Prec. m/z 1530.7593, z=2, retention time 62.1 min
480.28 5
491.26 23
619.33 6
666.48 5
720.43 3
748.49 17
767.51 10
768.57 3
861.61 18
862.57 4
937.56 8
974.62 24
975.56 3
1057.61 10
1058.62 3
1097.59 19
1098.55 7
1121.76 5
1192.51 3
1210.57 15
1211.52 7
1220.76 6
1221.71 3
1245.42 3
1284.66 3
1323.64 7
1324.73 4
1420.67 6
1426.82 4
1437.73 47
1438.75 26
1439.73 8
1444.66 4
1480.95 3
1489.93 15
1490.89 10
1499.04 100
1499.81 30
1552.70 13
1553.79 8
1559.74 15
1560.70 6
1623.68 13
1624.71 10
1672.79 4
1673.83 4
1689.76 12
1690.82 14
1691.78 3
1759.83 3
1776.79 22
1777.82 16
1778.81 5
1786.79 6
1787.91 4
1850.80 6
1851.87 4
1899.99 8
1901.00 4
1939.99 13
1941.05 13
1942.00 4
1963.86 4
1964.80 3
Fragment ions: 480.28 = y4, 666.48 = y6, 767.51 = y7, 937.56 = y9, 1097.59 = y10, 1210.57 = y11, 1323.64 = y12, 1437.73 = y13, 1552.70 = y14, 1689.76 = y15, 1776.79 = y16, 1939.99 = y17, 491.26 = b2, 619.33 = b3, 748.49 = b4, 861.61 = b5, 974.62 = b6, 1121.76 = b7, 1284.66 = b8, 1623.68 = b11, 1850.80 = b13, 1963.86 = b14, 1192.51 = y11-H2O, 1420.67 = y13-NH3, 1672.79 = y15-NH3, 1759.83 = y16-NH3, 720.43 = a4, 1480.95 = a10, 768.57 = y7 M+1, 975.56 = b6 M+1, 1098.55 = y10 M+1, 1211.52 = y11 M+1, 1324.73 = y12 M+1, 1438.75 = y13 M+1, 1553.79 = y14 M+1, 1624.71 = b11 M+1, 1673.83 = y15-NH3 M+1, 1690.82 = y15 M+1, 1777.82 = y16 M+1, 1851.87 = b13 M+1, 1941.05 = y17 M+1, 1964.80 = b14 M+1
Likeliest peptide: [iTRAQ8plex]-ADQELLM[Oxidation]YSHDNIIC[Carbamidomethyl]GITSVAFSR
Estimated probability: 0.99
PTMs: an iTRAQ 8-plex tag on the N-terminus, oxidation on M7 and carbamidomethylation on C15
Elemental formula: C125[13C]7H210N35[15N]O43S2
Matched intensity: 63%
Bond coverage: 17 of 23
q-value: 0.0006
Observed mass: 3059.504 Da

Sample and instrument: Sample origin: Rattus rattus. Recorded for this sample: material: INS-1E insulinoma cells; strain: INS-1E. Protein cleavage by trypsin. The mass spectrometer used was LTQ Orbitrap Velos, with CID as the fragmentation method. MS2 resolution: low (0.5 m/z tolerance).